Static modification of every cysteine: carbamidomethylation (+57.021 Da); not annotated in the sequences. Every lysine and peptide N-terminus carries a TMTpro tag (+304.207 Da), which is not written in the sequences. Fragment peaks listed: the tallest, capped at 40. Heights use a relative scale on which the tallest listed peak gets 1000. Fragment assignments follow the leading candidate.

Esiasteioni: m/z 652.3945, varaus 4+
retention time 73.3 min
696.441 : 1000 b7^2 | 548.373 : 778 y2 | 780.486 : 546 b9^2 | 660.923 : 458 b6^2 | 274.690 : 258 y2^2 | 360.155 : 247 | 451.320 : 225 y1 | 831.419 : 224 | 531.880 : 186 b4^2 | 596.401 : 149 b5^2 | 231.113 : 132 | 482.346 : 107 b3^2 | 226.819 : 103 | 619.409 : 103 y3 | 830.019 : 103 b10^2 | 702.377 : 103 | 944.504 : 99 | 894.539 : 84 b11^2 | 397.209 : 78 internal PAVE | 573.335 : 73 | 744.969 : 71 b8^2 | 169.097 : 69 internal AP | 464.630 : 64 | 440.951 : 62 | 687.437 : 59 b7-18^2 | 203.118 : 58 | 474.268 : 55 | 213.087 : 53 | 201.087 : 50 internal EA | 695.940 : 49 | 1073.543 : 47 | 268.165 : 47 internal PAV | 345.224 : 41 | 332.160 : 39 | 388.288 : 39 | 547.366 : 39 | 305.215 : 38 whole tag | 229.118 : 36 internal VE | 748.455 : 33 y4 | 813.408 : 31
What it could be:
1) LKLVEEAPAVEAEAPK (prob. 99%)
Molecular formula: C100[13C]21H203N21[15N]6O34 | Calculated mass: 2605.5512 Da | Bond coverage: 13 of 15 | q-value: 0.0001 | Source protein: Uncharacterized protein (Bd0952, Q6MPA7) | Position in protein: 108-123 | Species: Bdellovibrio bacteriovorus | Measured neutral mass: 2605.549 Da | Residues whose order the peaks leave open: L1-L3

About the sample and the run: Sample source (organism): Bdellovibrio bacteriovorus HD100. Conditions of this sample: strain: HD100 and K-12 MG1655; material: cell pellet; genotype: wild type; medium: Ca/HEPES buffer. The proteins underwent trypsin digestion. Mass spectrometer: Orbitrap Fusion Lumos.